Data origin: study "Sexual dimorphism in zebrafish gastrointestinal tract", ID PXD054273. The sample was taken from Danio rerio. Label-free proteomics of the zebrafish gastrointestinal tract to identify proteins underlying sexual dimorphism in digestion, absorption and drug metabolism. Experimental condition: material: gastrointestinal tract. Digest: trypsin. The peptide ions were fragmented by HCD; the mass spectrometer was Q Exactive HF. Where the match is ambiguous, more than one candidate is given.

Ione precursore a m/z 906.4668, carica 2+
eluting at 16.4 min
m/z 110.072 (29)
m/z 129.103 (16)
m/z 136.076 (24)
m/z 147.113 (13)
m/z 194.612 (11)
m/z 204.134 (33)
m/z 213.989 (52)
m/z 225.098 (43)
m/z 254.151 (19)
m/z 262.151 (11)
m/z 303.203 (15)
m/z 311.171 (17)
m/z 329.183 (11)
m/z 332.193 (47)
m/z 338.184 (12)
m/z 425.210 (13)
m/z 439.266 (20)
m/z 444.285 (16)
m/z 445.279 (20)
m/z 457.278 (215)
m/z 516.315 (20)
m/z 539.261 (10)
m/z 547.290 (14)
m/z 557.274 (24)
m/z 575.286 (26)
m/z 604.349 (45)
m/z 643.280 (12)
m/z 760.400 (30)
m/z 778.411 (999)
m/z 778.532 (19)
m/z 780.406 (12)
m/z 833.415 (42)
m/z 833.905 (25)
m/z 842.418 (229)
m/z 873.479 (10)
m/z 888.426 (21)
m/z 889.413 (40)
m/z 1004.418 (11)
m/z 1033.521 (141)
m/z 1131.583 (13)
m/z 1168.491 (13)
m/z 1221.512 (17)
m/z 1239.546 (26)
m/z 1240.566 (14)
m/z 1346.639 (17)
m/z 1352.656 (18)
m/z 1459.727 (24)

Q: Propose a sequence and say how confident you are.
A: KHSLSQEENGSVAIGAGK
How sure: confident, 99%
Alternative assignments: -

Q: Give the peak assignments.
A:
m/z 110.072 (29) immonium H
m/z 129.103 (16) y1-18
m/z 136.076 (24) n/a
m/z 147.113 (13) y1
m/z 194.612 (11) n/a
m/z 204.134 (33) y2
m/z 213.989 (52) n/a
m/z 225.098 (43) n/a
m/z 254.151 (19) n/a
m/z 262.151 (11) n/a
m/z 303.203 (15) n/a
m/z 311.171 (17) internal LSQ-18
m/z 329.183 (11) internal LSQ
m/z 332.193 (47) y4
m/z 338.184 (12) internal HSL
m/z 425.210 (13) n/a
m/z 439.266 (20) n/a
m/z 444.285 (16) n/a
m/z 445.279 (20) y5
m/z 457.278 (215) n/a
m/z 516.315 (20) y6
m/z 539.261 (10) n/a
m/z 547.290 (14) n/a
m/z 557.274 (24) y12-18^2+
m/z 575.286 (26) n/a
m/z 604.349 (45) n/a
m/z 643.280 (12) n/a
m/z 760.400 (30) n/a
m/z 778.411 (999) n/a
m/z 778.532 (19) n/a
m/z 780.406 (12) n/a
m/z 833.415 (42) b17^2+
m/z 833.905 (25) y17-17^2+
m/z 842.418 (229) y17^2+
m/z 873.479 (10) y10
m/z 888.426 (21) n/a
m/z 889.413 (40) n/a
m/z 1004.418 (11) n/a
m/z 1033.521 (141) n/a
m/z 1131.583 (13) n/a
m/z 1168.491 (13) n/a
m/z 1221.512 (17) n/a
m/z 1239.546 (26) n/a
m/z 1240.566 (14) n/a
m/z 1346.639 (17) y14
m/z 1352.656 (18) n/a
m/z 1459.727 (24) y15

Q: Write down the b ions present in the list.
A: b17.